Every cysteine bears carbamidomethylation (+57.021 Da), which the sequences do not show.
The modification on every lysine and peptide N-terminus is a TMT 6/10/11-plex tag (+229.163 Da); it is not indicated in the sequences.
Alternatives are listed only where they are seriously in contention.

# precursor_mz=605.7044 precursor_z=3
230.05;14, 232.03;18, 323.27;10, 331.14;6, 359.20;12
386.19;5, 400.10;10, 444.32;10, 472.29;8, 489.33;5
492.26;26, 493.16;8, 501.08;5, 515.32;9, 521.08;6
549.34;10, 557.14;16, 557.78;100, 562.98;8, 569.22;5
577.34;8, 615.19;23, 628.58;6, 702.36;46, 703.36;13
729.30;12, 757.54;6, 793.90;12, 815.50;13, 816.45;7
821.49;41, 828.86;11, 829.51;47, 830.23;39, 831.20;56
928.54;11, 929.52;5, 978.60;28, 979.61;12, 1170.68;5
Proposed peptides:
1) EIDDILLELKR (confidence 0.99)
Modifications: only the fixed ones; Chemical formula: C76[13C]8H145N17[15N]2O24; Error: -0.3 ppm; Matched intensity: 51%; Bond coverage: 8 of 10; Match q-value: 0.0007; Taxon: Pelagomonas calceolata; Order taken from the database: L7-E8, L9-K10
Ion assignments: 323.27 = y_3²⁺, 501.08 = y_6²⁺, 557.78 = y_7²⁺, 615.19 = y_8²⁺, 729.30 = y_10²⁺, 359.20 = b_1, 472.29 = b_2, 702.36 = b_4, 815.50 = b_5, 928.54 = b_6, 1170.68 = b_8, 821.49 = b_10²⁺, 515.32 = y_2-NH3, 628.58 = y_3-NH3, 757.54 = y_4-NH3, 569.22 = b_3-H2O, 331.14 = a_1, 444.32 = y_5²⁺ or a_2, 703.36 = b_4 M+1, 816.45 = b_5 M+1, 929.52 = b_6 M+1

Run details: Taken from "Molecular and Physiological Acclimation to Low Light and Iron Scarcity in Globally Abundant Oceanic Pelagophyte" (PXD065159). The sample under study is from Pelagomonas calceolata. Cell pellets lysed, proteins reduced, alkylated, trypsin digested, C18 desalted, TMT10plex labelled with pooled reference channels, five sets fractionated by high-pH C18 and analysed on an LTQ Orbitrap Velos. Experimental condition: strain: CCMP1756; material: cells; medium: Aquil synthetic seawater; mixed conditions: iron replete, deplete and resupply at high and low light, day and night, plus pooled reference; fraction: 3. The protease used was trypsin. Acquired on LTQ Orbitrap Velos with CID. Fragments were measured at unit resolution, so match them within 0.5 m/z.